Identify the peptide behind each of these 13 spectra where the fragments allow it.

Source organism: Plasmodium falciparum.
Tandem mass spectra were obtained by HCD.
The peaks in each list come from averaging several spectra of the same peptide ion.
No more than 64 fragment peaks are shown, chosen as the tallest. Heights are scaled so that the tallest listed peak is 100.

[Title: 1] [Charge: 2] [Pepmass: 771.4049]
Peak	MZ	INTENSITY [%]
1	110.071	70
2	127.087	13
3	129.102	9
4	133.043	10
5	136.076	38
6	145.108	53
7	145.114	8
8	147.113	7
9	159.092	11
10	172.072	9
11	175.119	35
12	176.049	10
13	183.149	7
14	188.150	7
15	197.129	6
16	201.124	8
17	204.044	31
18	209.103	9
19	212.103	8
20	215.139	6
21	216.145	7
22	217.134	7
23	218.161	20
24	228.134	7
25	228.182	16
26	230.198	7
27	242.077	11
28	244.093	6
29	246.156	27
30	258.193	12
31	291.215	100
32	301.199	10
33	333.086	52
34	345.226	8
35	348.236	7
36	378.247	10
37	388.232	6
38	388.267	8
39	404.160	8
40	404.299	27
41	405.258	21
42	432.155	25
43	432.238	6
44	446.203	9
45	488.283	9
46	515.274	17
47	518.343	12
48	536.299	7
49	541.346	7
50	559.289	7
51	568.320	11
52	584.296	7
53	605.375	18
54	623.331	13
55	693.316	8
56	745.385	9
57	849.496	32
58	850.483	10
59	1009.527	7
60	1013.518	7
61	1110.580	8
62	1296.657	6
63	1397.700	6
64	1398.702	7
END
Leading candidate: [+144.1021]-TWTC[+57.0215]PFSNIK[+144.1021] [secure]
Mods: an iTRAQ 4-plex tag on the N-terminus, carbamidomethylation on C4 and an iTRAQ 4-plex tag on K10; Share of listed intensity explained: 38%
Matched peaks:
- 291.215: y1
- 145.108: cleaved tag
- 849.496: y6
- 404.299: y2
- 246.156: b1
- 218.161: a1
- 605.375: y4
- 515.274: b3-H2O
- 518.343: y3
- 159.092: W immonium
- 133.043: C(cam) immonium
- 446.203: int(PFSN)
- 1110.580: y8
- 693.316: b4
- 1009.527: y7
- 559.289: int(PFSNI)
- 1296.657: y9
- 432.238: b2

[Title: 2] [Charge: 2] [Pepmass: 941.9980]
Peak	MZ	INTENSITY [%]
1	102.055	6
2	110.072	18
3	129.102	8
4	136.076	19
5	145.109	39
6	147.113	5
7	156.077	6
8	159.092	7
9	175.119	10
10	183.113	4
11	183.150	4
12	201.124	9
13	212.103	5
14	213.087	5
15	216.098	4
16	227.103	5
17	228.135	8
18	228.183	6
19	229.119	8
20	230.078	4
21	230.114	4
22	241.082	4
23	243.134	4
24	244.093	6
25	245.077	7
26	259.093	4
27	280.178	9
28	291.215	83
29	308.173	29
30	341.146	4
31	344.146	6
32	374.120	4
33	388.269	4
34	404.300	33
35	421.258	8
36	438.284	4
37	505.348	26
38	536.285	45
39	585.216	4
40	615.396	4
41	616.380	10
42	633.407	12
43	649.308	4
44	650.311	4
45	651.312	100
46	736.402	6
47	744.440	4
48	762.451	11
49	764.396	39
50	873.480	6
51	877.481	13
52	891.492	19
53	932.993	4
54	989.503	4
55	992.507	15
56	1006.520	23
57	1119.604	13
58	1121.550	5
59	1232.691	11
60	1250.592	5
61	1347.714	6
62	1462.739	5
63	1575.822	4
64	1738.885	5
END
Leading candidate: [+144.1021]-YLDDLIDEEQTIK[+144.1021] [secure]
Mods: an iTRAQ 4-plex tag on the N-terminus and an iTRAQ 4-plex tag on K13; Share of listed intensity explained: 83%
Matched peaks:
- 651.312: b4
- 291.215: y1
- 536.285: b3
- 764.396: b5
- 145.109: cleaved tag
- 404.300: y2
- 308.173: b1
- 505.348: y3
- 1006.520: y7
- 136.076: Y immonium
- 891.492: y6
- 992.507: b7
- 1119.604: y8
- 877.481: b6
- 633.407: y4
- 762.451: y5
- 1232.691: y9
- 616.380: y4-NH3
- 201.124: int(LD-CO)
- 280.178: a1
- 421.258: b2
- 229.119: int(LD)
- 245.077: int(DE)
- 1347.714: y10
- 102.055: E immonium
- 873.480: y6-H2O
- 736.402: a5
- 344.146: int(LDD)
- 212.103: int(QT-H2O)
- 1462.739: y11
- 1250.592: b9
- 1121.550: b8
- 615.396: y4-H2O
- 241.082: int(EE-H2O)
- 932.993: precursor-H2O++
- 1575.822: y12
- 259.093: int(EE)
- 374.120: int(DEE)
- 230.114: int(QT)
- 744.440: y5-H2O

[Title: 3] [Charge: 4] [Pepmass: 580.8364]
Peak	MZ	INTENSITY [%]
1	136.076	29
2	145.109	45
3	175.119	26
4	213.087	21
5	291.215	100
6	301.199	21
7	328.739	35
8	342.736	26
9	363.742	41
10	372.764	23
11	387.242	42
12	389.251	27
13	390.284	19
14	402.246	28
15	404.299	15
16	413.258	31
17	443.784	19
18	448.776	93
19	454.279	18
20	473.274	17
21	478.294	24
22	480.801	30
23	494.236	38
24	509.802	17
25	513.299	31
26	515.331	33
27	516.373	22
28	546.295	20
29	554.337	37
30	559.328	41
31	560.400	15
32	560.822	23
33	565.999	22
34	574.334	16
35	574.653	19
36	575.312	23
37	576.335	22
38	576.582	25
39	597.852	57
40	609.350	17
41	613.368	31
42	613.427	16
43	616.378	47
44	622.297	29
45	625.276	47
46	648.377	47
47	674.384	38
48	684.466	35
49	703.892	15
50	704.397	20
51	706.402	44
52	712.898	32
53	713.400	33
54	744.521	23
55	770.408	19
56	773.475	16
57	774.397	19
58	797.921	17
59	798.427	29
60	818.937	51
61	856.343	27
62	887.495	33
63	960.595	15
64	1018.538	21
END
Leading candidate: [+144.1021]-VK[+144.1021]PAPDETSFSEALLK[+144.1021]R [secure]
Mods: an iTRAQ 4-plex tag on the N-terminus, an iTRAQ 4-plex tag on K2 and an iTRAQ 4-plex tag on K16; Share of listed intensity explained: 41%
Matched peaks:
- 448.776: b6++
- 597.852: y9++
- 818.937: y13++
- 648.377: y10++
- 145.109: cleaved tag
- 554.337: y8++
- 684.466: b4
- 713.400: y11++ 13C
- 712.898: y11++
- 513.299: b7++
- 480.801: y7++
- 342.736: b4++
- 175.119: y1
- 576.582: precursor-NH3++++
- 744.521: y5
- 372.764: y5++
- 516.373: b2
- 576.335: precursor-H2O++++
- 546.295: y13+++
- 704.397: y11-H2O++ 13C
- 770.408: y12++
- 613.427: b3
- 560.400: y3
- 703.892: y11-H2O++
- 960.595: y7

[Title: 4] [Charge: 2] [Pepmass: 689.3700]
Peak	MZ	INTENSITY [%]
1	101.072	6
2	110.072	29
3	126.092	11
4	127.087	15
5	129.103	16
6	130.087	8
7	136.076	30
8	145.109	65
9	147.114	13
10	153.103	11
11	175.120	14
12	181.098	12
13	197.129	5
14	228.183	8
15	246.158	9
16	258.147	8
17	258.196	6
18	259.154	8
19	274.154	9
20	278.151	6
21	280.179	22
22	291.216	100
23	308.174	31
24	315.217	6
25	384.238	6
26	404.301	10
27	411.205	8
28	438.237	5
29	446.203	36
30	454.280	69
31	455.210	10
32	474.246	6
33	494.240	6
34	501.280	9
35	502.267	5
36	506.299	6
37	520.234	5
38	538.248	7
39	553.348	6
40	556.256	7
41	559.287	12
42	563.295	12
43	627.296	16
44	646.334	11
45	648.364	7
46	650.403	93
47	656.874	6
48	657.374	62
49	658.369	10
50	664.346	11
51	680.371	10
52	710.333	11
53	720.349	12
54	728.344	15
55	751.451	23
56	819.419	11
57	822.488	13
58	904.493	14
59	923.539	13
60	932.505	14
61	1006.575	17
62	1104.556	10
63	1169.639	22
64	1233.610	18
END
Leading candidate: [+144.1021]-YM[+15.9949]TATPVYK[+144.1021] [secure]
Mods: an iTRAQ 4-plex tag on the N-terminus, oxidation on M2 and an iTRAQ 4-plex tag on K9; Share of listed intensity explained: 59%
Matched peaks:
- 291.216: y1
- 650.403: y4
- 454.280: y2
- 145.109: cleaved tag
- 657.374: precursor-CH4SO++
- 308.174: b1
- 136.076: Y immonium
- 751.451: y5
- 280.179: a1
- 1006.575: y8-CH4SO
- 627.296: b4
- 728.344: b5
- 923.539: y7
- 822.488: y6
- 563.295: b4-CH4SO
- 710.333: b5-H2O
- 664.346: b5-CH4SO
- 455.210: b2
- 680.371: precursor-H2O++
- 538.248: b3-H2O
- 556.256: b3
- 553.348: y3
- 197.129: int(PV)

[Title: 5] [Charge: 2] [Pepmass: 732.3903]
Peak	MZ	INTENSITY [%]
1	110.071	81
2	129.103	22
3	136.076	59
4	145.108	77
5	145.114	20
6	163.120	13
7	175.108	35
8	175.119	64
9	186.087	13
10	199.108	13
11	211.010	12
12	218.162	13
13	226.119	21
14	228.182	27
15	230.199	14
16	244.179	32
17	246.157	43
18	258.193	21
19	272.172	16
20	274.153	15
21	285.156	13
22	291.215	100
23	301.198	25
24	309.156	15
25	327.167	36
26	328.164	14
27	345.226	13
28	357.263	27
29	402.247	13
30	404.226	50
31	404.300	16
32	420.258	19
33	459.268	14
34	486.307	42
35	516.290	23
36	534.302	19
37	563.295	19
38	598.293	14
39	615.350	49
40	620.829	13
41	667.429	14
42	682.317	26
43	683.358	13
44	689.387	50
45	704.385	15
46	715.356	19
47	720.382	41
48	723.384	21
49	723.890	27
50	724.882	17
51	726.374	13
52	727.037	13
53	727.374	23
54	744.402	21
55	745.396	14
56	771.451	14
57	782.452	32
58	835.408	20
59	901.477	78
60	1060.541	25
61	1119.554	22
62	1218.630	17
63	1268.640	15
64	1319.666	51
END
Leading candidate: [+144.1021]-TVNGIDWNEK[+144.1021] [secure]
Mods: an iTRAQ 4-plex tag on the N-terminus and an iTRAQ 4-plex tag on K10; Share of listed intensity explained: 32%
Matched peaks:
- 291.215: y1
- 145.108: cleaved tag
- 246.157: b1
- 720.382: y4
- 723.890: precursor-H2O++ 13C
- 516.290: b4
- 727.374: b6-NH3
- 1119.554: y8
- 723.384: precursor-H2O++
- 744.402: b6
- 835.408: y5
- 534.302: y3
- 420.258: y2
- 1218.630: y9
- 459.268: b3
- 745.396: b6 13C
- 218.162: a1
- 402.247: y2-H2O
- 285.156: int(NGI)
- 345.226: b2

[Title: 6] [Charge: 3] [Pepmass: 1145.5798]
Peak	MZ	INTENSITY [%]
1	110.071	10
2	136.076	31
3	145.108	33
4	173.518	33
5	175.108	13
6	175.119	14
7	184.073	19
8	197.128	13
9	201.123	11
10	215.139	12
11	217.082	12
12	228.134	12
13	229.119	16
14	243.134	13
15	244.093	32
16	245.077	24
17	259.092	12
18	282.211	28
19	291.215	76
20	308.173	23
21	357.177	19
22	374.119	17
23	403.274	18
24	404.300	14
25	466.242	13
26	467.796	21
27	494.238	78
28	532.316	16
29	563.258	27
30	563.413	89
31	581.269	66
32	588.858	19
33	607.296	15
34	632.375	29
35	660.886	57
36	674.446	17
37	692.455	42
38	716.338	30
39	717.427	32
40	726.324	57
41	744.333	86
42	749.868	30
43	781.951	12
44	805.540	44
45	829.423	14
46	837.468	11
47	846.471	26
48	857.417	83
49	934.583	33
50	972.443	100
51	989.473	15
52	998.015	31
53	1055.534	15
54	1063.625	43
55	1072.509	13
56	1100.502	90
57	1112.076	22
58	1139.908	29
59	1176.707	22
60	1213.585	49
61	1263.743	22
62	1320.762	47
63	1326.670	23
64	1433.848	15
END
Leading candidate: [+144.1021]-YGESYLDQILNGMDEELGSLEELEK[+144.1021]K[+144.1021] [secure]
Mods: an iTRAQ 4-plex tag on the N-terminus, an iTRAQ 4-plex tag on K25 and an iTRAQ 4-plex tag on K26; Share of listed intensity explained: 89%
Matched peaks:
- 972.443: b7
- 1100.502: b8
- 563.413: y2
- 744.333: b5
- 857.417: b6
- 494.238: b3
- 291.215: y1
- 581.269: b4
- 660.886: y9++
- 726.324: b5-H2O
- 1213.585: b9
- 1320.762: y9
- 805.540: y4
- 1063.625: y6
- 692.455: y3
- 934.583: y5
- 145.108: cleaved tag
- 717.427: y10++
- 244.093: int(DQ)
- 136.076: Y immonium
- 998.015: y15++
- 716.338: a5
- 1139.908: precursor-NH3+++
- 632.375: y8++
- 282.211: y2++
- 563.258: b4-H2O
- 846.471: y12++
- 245.077: int(DE)
- 308.173: b1
- 1326.670: b10
- 1176.707: y7
- 1263.743: y8
- 467.796: y5++
- 588.858: y7++
- 357.177: int(LDQ)
- 403.274: y4++
- 374.119: int(DEE)
- 674.446: y3-H2O
- 532.316: y6++
- 229.119: int(LD)
- 1433.848: y10
- 829.423: a6
- 243.134: int(EL)
- 466.242: a3
- 1072.509: a8
- 228.134: int(LN)
- 217.082: int(ES)
- 259.092: int(EE)
- 215.139: int(EL-CO)
- 781.951: y11++
- 837.468: y12-H2O++
- 201.123: int(SL)

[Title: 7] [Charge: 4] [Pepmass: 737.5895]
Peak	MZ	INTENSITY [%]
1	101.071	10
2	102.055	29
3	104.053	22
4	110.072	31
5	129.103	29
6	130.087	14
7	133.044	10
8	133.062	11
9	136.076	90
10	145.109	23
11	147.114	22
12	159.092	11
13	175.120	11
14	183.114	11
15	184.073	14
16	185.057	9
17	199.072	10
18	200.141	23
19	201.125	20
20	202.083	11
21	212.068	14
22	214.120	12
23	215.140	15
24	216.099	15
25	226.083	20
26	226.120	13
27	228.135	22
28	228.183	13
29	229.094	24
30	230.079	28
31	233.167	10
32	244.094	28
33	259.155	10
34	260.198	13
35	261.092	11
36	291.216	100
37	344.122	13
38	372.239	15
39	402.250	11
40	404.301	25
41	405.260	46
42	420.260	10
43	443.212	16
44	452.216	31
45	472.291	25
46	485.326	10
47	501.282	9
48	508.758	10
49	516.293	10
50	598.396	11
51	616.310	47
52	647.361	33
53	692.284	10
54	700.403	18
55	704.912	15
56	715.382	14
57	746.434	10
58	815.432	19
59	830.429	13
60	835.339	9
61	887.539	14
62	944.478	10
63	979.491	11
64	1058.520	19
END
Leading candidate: [+144.1021]-VIDLDDENYMNDNVMEM[+15.9949]VNQNK[+144.1021] [uncertain]; or [+144.1021]-VIDLDDENYMNDNVM[+15.9949]EMVNQNK[+144.1021] [outside chance]; or [+144.1021]-VIDLDDENYM[+15.9949]NDNVMEMVNQNK[+144.1021] [outside chance]
The fragments leave the site open.
Matched peaks, taking the likeliest candidate:
- 291.216: y1
- 136.076: Y immonium
- 405.260: y2
- 647.361: y4
- 102.055: E immonium
- 472.291: b3
- 145.109: cleaved tag
- 104.053: M immonium
- 1058.520: b8
- 815.432: b6
- 700.403: b5
- 344.122: int(NDN)
- 516.293: y3-NH3
- 746.434: y5
- 101.071: Q immonium
- 944.478: b7

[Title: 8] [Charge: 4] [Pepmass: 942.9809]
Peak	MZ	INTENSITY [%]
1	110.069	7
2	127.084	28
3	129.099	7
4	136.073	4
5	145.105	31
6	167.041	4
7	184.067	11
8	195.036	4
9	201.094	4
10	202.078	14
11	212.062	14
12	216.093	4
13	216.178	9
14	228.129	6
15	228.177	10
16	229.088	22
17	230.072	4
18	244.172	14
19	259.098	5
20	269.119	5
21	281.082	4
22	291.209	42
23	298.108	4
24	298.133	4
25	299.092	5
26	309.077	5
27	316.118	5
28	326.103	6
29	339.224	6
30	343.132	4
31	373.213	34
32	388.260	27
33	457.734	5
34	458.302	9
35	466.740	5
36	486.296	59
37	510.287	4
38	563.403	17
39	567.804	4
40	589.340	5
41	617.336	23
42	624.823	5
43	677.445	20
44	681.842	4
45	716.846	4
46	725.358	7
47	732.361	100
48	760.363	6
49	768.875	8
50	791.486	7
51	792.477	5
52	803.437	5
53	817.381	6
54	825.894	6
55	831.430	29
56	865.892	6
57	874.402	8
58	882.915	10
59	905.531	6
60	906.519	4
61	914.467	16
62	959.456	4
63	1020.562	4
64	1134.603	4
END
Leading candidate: [+144.1021]-VELMDVTK[+144.1021]NNNSTNTGINNSSNNNNNNK[+144.1021]K[+144.1021] [probable]
Mods: an iTRAQ 4-plex tag on the N-terminus, an iTRAQ 4-plex tag on K8, an iTRAQ 4-plex tag on K28 and an iTRAQ 4-plex tag on K29; Share of listed intensity explained: 68%
Matched peaks:
- 732.361: b5
- 486.296: b3
- 291.209: y1
- 373.213: b2
- 145.105: cleaved tag
- 831.430: b6
- 617.336: b4
- 229.088: int(NN)
- 677.445: y3
- 563.403: y2
- 914.467: b7-H2O
- 202.078: int(NS)
- 244.172: b1
- 184.067: int(NS-H2O)
- 458.302: a3
- 216.178: a1
- 791.486: y4
- 228.129: int(IN)
- 905.531: y5
- 339.224: y3++
- 792.477: y4 13C
- 589.340: a4
- 316.118: int(NNS)
- 803.437: a6
- 216.093: int(TN)
- 906.519: y5 13C
- 298.108: int(NNS-H2O)
- 510.287: y6++
- 201.094: int(NN-CO)
- 343.132: int(NNN)

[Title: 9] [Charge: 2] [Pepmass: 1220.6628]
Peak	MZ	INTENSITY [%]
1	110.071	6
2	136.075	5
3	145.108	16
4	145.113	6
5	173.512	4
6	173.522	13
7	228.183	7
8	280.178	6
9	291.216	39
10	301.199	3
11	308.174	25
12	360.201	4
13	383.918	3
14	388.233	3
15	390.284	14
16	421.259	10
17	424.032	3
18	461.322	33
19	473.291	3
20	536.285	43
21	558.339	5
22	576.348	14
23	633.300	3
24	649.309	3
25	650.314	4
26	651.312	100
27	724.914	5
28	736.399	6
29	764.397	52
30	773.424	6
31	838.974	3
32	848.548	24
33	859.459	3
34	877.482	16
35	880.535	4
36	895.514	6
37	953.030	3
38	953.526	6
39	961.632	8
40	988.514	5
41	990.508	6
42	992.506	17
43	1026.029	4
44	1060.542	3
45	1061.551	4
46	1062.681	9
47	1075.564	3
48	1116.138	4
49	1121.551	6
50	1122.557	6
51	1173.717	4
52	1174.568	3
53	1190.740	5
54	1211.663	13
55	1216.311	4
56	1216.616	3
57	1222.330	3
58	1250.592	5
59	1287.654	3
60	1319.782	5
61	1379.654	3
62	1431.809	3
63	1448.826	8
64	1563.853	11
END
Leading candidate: [+144.1021]-YLDDLIDEEQTIK[+144.1021]DAVK[+144.1021] [secure]
Mods: an iTRAQ 4-plex tag on the N-terminus, an iTRAQ 4-plex tag on K13 and an iTRAQ 4-plex tag on K17; Share of listed intensity explained: 85%
Matched peaks:
- 651.312: b4
- 764.397: b5
- 536.285: b3
- 291.216: y1
- 461.322: y3
- 308.174: b1
- 848.548: y5
- 992.506: b7
- 877.482: b6
- 145.108: cleaved tag
- 390.284: y2
- 576.348: y4
- 1211.663: precursor-H2O++
- 1563.853: y11
- 421.259: b2
- 1062.681: y7
- 961.632: y6
- 1448.826: y10
- 895.514: y13++
- 953.526: y14++ 13C
- 280.178: a1
- 736.399: a5
- 1122.557: b8 13C
- 773.424: y11-H2O++
- 990.508: b14++
- 1121.551: b8
- 1250.592: b9
- 1319.782: y9
- 558.339: y4-H2O
- 136.075: Y immonium
- 1190.740: y8
- 724.914: y10++
- 1026.029: b15++
- 1173.717: y8-NH3
- 953.030: y14++
- 1431.809: y10-NH3
- 1075.564: b16++
- 838.974: y12++
- 388.233: int(K[+144.1021]D)
- 633.300: b4-H2O

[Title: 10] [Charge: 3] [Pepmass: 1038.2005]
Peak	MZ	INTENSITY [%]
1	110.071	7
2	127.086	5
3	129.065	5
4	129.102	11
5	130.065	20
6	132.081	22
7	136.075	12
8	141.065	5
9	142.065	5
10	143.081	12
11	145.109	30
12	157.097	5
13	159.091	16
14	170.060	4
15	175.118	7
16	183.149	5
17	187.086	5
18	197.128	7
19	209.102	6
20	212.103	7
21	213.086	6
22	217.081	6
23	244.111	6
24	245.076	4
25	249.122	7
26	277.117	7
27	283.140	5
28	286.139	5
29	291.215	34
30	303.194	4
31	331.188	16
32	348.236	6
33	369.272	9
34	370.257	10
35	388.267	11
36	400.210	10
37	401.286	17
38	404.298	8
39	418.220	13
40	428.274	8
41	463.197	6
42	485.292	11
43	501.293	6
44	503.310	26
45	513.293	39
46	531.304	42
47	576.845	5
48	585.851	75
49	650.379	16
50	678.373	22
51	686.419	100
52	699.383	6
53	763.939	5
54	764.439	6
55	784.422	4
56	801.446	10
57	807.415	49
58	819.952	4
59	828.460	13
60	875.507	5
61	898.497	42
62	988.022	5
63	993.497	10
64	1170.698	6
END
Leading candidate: [+144.1021]-WSIFEWFTTDELQDK[+144.1021]PDVGELIR [secure]
Mods: an iTRAQ 4-plex tag on the N-terminus and an iTRAQ 4-plex tag on K15; Share of listed intensity explained: 72%
Matched peaks:
- 686.419: y6
- 585.851: y9++
- 807.415: b5
- 898.497: y8
- 531.304: b3
- 513.293: b3-H2O
- 145.109: cleaved tag
- 503.310: a3
- 678.373: b4
- 401.286: y3
- 650.379: a4
- 331.188: b1
- 159.091: W immonium
- 418.220: b2
- 828.460: y13++
- 129.102: int(VG-CO)
- 400.210: b2-H2O
- 370.257: int(K[+144.1021]P)
- 993.497: b6
- 801.446: y7
- 249.122: int(FT)
- 175.118: y1
- 277.117: int(FE)
- 213.086: int(PD)
- 1170.698: y9
- 764.439: y12++ 13C
- 217.081: int(TD)
- 463.197: int(FEW)
- 286.139: int(VGE)
- 763.939: y12++
- 576.845: y9-H2O++
- 157.097: int(VG)
- 784.422: y7-NH3
- 245.076: int(DE)
- 303.194: a1

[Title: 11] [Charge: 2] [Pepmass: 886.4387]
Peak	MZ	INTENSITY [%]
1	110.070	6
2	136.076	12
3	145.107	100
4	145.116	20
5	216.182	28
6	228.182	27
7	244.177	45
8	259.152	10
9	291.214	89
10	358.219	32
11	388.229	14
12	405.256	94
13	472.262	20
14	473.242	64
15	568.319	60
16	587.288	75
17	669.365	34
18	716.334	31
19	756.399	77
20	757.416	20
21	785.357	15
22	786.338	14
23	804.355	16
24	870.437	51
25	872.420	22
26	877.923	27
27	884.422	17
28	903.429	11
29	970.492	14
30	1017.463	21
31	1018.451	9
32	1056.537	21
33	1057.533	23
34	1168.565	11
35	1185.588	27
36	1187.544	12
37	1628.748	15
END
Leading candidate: [+144.1021]-VNNDESVNSTYNK[+144.1021] [secure]
Mods: an iTRAQ 4-plex tag on the N-terminus and an iTRAQ 4-plex tag on K13; Share of listed intensity explained: 78%
Matched peaks:
- 145.107: cleaved tag
- 405.256: y2
- 291.214: y1
- 756.399: y5
- 587.288: b4
- 568.319: y3
- 870.437: y6
- 244.177: b1
- 669.365: y4
- 358.219: b2
- 716.334: b5
- 216.182: a1
- 877.923: precursor-NH3++
- 1185.588: y9
- 1057.533: y8 13C
- 1056.537: y8
- 472.262: b3
- 884.422: b7-H2O
- 785.357: b6-H2O
- 388.229: y2-NH3
- 786.338: b6-NH3
- 136.076: Y immonium
- 1168.565: y9-NH3

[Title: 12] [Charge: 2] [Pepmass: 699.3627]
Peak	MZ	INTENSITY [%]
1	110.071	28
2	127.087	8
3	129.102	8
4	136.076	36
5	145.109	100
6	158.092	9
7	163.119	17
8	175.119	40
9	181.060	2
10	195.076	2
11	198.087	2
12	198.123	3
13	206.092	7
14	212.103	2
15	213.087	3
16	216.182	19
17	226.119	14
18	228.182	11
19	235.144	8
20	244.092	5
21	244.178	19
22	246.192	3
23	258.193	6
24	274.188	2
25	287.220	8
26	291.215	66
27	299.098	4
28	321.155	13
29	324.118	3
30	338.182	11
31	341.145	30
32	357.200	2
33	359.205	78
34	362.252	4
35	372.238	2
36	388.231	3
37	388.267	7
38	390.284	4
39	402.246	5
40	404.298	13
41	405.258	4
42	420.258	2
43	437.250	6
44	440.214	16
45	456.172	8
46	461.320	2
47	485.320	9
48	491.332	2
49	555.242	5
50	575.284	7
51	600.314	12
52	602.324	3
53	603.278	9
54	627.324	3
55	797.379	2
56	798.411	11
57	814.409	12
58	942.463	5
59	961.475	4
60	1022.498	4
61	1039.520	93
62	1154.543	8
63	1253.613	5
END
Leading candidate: [+144.1021]-VDPQDVYVYR [secure]
Mods: an iTRAQ 4-plex tag on the N-terminus; Share of listed intensity explained: 68%
Matched peaks:
- 145.109: cleaved tag
- 1039.520: y8
- 359.205: b2
- 175.119: y1
- 136.076: Y immonium
- 341.145: int(DPQ)
- 244.178: b1
- 216.182: a1
- 440.214: int(PQDV)
- 226.119: int(PQ)
- 321.155: y2-NH3
- 814.409: y6
- 600.314: y4
- 798.411: b6
- 338.182: y2
- 158.092: y1-NH3
- 603.278: int(PQDVY)
- 1154.543: y9
- 456.172: int(DPQD)
- 437.250: y3
- 942.463: y7
- 244.092: int(QD)
- 961.475: b7
- 1022.498: y8-NH3
- 198.123: int(PQ-CO)
- 213.087: int(DP)
- 797.379: y6-NH3

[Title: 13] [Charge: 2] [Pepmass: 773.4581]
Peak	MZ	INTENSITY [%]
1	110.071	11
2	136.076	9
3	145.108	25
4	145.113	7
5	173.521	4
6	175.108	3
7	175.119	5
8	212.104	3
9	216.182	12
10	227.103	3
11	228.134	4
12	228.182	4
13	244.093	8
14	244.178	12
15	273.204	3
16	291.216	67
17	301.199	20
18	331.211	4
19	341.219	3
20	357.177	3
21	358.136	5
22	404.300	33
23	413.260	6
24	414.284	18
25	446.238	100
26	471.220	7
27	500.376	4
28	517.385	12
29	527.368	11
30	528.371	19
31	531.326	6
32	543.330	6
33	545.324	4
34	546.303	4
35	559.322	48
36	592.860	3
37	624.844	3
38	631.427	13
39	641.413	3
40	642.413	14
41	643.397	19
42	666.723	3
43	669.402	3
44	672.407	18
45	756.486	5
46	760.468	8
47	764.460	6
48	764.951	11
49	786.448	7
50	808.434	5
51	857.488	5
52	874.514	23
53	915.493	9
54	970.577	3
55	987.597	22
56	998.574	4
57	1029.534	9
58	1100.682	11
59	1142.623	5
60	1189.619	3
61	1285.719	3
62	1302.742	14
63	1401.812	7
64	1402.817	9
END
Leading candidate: [+144.1021]-VSDIINENLIK[+144.1021] [secure]
Mods: an iTRAQ 4-plex tag on the N-terminus and an iTRAQ 4-plex tag on K11; Share of listed intensity explained: 70%
Matched peaks:
- 446.238: b3
- 291.216: y1
- 559.322: b4
- 404.300: y2
- 145.108: cleaved tag
- 874.514: y6
- 987.597: y7
- 672.407: b5
- 1302.742: y10
- 631.427: y4
- 216.182: a1
- 517.385: y3
- 244.178: b1
- 764.951: precursor-NH3++
- 1100.682: y8
- 1029.534: b8
- 915.493: b7
- 760.468: y5
- 244.093: int(NE)
- 786.448: b6
- 471.220: int(INEN)
- 531.326: a4
- 764.460: precursor-H2O++
- 1142.623: b9
- 358.136: int(NEN)
- 857.488: y6-NH3
- 331.211: b2
- 228.134: int(IN)
- 273.204: y1-H2O
- 1285.719: y10-NH3
- 970.577: y7-NH3
- 341.219: int(IIN)
- 357.177: int(INE)